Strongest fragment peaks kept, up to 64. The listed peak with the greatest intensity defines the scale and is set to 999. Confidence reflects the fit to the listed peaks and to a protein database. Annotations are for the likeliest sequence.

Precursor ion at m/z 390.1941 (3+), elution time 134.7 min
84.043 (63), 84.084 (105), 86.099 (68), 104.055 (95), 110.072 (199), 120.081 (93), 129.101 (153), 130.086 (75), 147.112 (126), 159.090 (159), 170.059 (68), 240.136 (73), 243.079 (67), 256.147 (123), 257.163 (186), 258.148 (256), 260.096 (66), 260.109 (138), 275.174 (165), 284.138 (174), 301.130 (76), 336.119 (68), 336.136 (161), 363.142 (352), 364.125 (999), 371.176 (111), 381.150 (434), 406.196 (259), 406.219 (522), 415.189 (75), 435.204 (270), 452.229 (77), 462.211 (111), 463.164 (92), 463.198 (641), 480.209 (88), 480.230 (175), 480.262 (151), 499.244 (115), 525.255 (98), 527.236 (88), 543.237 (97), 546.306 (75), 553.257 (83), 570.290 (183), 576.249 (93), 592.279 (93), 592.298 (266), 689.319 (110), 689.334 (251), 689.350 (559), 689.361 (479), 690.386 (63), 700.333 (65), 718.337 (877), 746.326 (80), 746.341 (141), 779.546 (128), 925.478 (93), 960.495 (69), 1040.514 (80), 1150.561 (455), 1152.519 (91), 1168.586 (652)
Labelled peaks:
147.11: y1
275.17: y2
406.22: y3
592.30: y4
689.35: y5
925.48: y7
1040.51: y8
381.15: b3
480.23: b4
129.10: y1-H2O
130.09: y1-NH3
257.16: y2-H2O
258.15: y2-NH3
363.14: b3-H2O
364.13: b3-NH3
462.21: b4-H2O
463.20: b4-NH3
746.33: b6-NH3
452.23: a4
1168.59: prec
256.15: int. PW-CO
260.11: int. MQ
284.14: int. PW
415.19: int. PWM
543.24: int. PWMQ
84.04: imm Q-NH3
84.08: imm K-NH3
104.06: imm M
110.07: imm H
159.09: imm W
Likeliest peptide: QDHVPWMQK - near certain
PTMs: none; Theoretical neutral mass: 1167.5495 Da; Measured neutral mass: 1167.560 Da; Stretches of unproven order: none

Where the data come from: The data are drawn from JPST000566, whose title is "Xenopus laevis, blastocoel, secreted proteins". Taxon: Xenopus laevis. Proteome analysis of blastocoel fluid from Xenopus laevis embryos to identify secreted proteins, using sensitive nanoLC-MS/MS with miniaturized spray columns. The protease here was trypsin.